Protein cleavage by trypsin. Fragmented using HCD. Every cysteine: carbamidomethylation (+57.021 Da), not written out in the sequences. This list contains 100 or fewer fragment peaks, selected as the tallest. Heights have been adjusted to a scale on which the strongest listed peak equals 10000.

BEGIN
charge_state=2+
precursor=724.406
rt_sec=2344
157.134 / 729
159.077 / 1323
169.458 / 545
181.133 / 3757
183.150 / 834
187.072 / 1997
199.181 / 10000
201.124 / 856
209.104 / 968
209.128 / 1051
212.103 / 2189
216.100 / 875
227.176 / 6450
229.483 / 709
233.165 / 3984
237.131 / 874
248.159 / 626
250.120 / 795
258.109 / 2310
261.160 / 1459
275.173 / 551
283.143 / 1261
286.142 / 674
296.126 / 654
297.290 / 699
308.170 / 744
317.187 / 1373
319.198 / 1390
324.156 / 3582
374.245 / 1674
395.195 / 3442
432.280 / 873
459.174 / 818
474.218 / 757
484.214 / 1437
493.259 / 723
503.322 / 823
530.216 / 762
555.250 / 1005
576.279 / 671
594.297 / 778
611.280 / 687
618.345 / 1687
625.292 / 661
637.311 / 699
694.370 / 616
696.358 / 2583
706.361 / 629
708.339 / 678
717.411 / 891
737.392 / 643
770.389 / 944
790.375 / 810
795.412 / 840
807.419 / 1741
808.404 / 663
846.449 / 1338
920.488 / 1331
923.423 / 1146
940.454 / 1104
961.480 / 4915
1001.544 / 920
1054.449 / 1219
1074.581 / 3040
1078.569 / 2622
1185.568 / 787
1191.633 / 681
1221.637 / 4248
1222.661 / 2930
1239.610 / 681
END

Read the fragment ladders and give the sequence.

Given a precursor m/z of 724.406 and a charge of 2+, the neutral mass equals 1446.797 Da.

y fragments, read from the C-terminus, starting with one water and one proton (19.018):
y2 248.159: +229.141 = tentatively K + T, order unknown
y3 319.198: +71.039 = A
y4 432.280: +113.082 = L/I
y5 503.322: +71.042 = A
y6 618.345: +115.023 = D
y7 717.411: +99.066 = V
y8 846.449: +129.038 = E
y9 961.480: +115.031 = D
y10 1074.581: +113.101 = L/I
y11 1221.637: +147.056 = F
Step from the final y ion to the whole peptide (MH+): 226.17 = perhaps L/I + L/I

b-ion ladder, read starting at the N-terminus, from a single proton (1.007):
b2 227.176: +226.169 = perhaps L/I + L/I
b3 374.245: +147.069 = F

Partial sequence: {226.169}FLDEVDALA{229.141}. Read L as L or I.

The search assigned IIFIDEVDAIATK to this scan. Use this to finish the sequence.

226.169 = II (calculated 226.168)
229.141 = TK (calculated 229.143)
The whole peptide comes to 1446.797 Da, against 1446.797 measured.

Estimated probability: 99%
Peak labels: a2 at 199.181 | b2 at 227.176 | y2 at 248.159 | y3 at 319.198 | b3 at 374.245 | y4 at 432.280 | internal-DEVD at 459.174 | y5 at 503.322 | y6 at 618.345 | y7 at 717.411 | y8 at 846.449 | y9 at 961.480 | y10 at 1074.581 | y11 at 1221.637